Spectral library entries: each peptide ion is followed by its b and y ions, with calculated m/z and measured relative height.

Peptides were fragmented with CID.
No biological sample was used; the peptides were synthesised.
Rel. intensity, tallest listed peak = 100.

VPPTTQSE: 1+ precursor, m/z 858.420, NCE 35
363.151 1 y3
395.229 3 b4
464.199 4 y4
496.277 9 b5
624.335 49 b6
662.299 46 y6
711.367 21 b7
759.352 100 y7

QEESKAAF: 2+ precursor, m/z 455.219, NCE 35
166.086 100 y1
237.123 25 y2
372.680 25 b7++
436.255 25 y4
523.287 38 y5
652.330 38 y6
744.352 12 b7

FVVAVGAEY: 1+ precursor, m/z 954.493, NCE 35
346.213 2 b3
417.250 18 b4
439.182 1 y4
516.318 22 b5
538.251 20 y5
573.340 10 b6
609.288 19 y6
644.377 38 b7
708.356 8 y7
773.419 100 b8

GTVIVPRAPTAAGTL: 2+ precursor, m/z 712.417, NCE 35
258.145 2 b3
290.171 1 y3
371.229 11 b4
470.297 24 b5
477.772 2 y10++
527.306 2 y11++
567.350 3 b6
583.848 4 y12++
596.346 4 b13++
630.346 8 y7
633.382 3 y13++
646.870 36 b14++
701.383 1 y8
723.451 2 b7
794.488 9 b8
857.484 1 y9
954.537 100 y10
992.589 2 b10
1053.605 18 y11
1063.626 6 b11
1134.663 6 b12
1166.689 4 y12
1191.684 2 b13

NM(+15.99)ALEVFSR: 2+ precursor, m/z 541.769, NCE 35
175.119 2 y1
262.086 48 b2
333.123 24 b3
409.219 31 y3
446.207 24 b4
484.747 8 y8++
508.288 29 y4
575.249 11 b5
637.330 57 y5
674.318 12 b6
750.414 44 y6
821.386 100 b7
908.418 2 b8